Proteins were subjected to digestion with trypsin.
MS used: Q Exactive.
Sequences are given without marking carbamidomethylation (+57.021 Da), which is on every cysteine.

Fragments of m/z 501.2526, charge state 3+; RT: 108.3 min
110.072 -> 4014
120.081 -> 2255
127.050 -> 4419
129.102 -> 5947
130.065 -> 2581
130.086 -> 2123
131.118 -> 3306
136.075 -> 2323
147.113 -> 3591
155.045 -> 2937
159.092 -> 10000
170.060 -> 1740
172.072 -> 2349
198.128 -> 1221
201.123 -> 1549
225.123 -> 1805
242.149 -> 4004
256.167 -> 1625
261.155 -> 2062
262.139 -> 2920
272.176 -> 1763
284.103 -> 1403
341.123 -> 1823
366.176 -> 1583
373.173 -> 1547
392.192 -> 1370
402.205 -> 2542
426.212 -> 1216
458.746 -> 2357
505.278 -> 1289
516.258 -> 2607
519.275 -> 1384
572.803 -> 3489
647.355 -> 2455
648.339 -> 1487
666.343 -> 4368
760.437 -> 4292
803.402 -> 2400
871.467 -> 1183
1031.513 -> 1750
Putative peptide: GNWLDLHFKEDK
Certainty: 0.99
PTMs: none
Elemental formula: C69H100N18O20
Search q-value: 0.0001
Precursor neutral mass: 1500.736 Da
Annotation:
110.072 -> 4014 <immonium H>
120.081 -> 2255 <immonium F>
127.050 -> 4419 <?>
129.102 -> 5947 <y1-H2O>
130.065 -> 2581 <?>
130.086 -> 2123 <y1-NH3>
131.118 -> 3306 <?>
136.075 -> 2323 <?>
147.113 -> 3591 <y1>
155.045 -> 2937 <b2-NH3>
159.092 -> 10000 <immonium W>
170.060 -> 1740 <?>
172.072 -> 2349 <b2>
198.128 -> 1221 <?>
201.123 -> 1549 <?>
225.123 -> 1805 <?>
242.149 -> 4004 <?>
256.167 -> 1625 <?>
261.155 -> 2062 <?>
262.139 -> 2920 <y2>
272.176 -> 1763 <?>
284.103 -> 1403 <?>
341.123 -> 1823 <b3-NH3>
366.176 -> 1583 <internal-DLH>
373.173 -> 1547 <y3-H2O>
392.192 -> 1370 <?>
402.205 -> 2542 <y6++>
426.212 -> 1216 <?>
458.746 -> 2357 <y7++>
505.278 -> 1289 <?>
516.258 -> 2607 <y8++>
519.275 -> 1384 <y4>
572.803 -> 3489 <y9++>
647.355 -> 2455 <?>
648.339 -> 1487 <y5-H2O>
666.343 -> 4368 <y5>
760.437 -> 4292 <?>
803.402 -> 2400 <y6>
871.467 -> 1183 <?>
1031.513 -> 1750 <y8>